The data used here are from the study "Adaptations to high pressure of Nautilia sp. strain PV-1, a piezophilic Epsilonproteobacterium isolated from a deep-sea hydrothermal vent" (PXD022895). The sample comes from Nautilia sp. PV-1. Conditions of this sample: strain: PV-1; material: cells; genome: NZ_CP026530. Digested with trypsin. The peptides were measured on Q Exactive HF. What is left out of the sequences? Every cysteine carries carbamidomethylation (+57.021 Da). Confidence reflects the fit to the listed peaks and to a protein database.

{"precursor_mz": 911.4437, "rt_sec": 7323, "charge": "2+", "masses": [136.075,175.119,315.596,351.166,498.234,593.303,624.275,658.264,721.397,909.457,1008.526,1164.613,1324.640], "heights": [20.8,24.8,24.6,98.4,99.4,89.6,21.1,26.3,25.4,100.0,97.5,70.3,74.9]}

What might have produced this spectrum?
(-17.03)-QPAAFCGVVGMKPTYGR
How sure: 99%

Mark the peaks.
136.075 [Y immonium], 175.119 [y1], 351.166 [b4], 498.234 [b5], 593.303 [y5], 658.264 [b6], 721.397 [y6], 909.457 [y8], 1008.526 [y9], 1164.613 [y11], 1324.640 [y12]